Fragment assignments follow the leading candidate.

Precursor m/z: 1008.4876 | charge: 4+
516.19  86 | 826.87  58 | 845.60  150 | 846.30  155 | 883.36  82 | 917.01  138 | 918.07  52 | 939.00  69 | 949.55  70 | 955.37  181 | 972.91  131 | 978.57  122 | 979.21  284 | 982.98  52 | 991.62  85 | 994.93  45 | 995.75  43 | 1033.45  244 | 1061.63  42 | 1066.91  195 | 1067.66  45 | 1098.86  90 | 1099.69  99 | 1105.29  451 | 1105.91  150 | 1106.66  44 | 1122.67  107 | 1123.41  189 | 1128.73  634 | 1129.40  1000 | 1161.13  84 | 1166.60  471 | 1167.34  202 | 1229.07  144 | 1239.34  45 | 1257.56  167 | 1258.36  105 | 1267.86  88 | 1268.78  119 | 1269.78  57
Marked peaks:
516.19  b4-H2O
845.60  y24 3+
883.36  y25 3+
917.01  y26 3+
978.57  y28 3+
994.93  y19 2+
1066.91  y30 3+
1099.69  y21-H2O 2+
1105.29  y31 3+ or b20-H2O 2+
1128.73  y32 3+
1166.60  y33 3+
1239.34  y23 2+
1257.56  y35 3+
1267.86  y24 2+
Match: EMSWIADTYANTLGFNDINAHAC[Carbamidomethyl]ITGKPITQGGIHGR as its M+1 isotope
How sure: possible
Alternatives: EMSWIADTYANTLGFNDIN[Deamidated]AHAC[Carbamidomethyl]ITGKPITQGGIHGR (unlikely); EMSWIADTYANTLGFNDINAHAC[Carbamidomethyl]ITGKPITQ[Deamidated]GGIHGR (unlikely); EMSWIADTYAN[Deamidated]TLGFNDINAHAC[Carbamidomethyl]ITGKPITQGGIHGR (unlikely)

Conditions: This sample is of Magallana gigas origin. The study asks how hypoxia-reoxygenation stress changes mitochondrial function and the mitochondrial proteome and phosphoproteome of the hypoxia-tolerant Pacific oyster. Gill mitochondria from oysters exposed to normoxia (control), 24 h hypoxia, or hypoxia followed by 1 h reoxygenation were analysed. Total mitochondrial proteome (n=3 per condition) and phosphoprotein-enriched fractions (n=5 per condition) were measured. Experimental condition: material: gill mitochondria; extract: phosphoprotein-enriched mitochondrial proteins. Cleavage enzyme: trypsin. Fragment masses are of low resolution, good to about 0.5 m/z.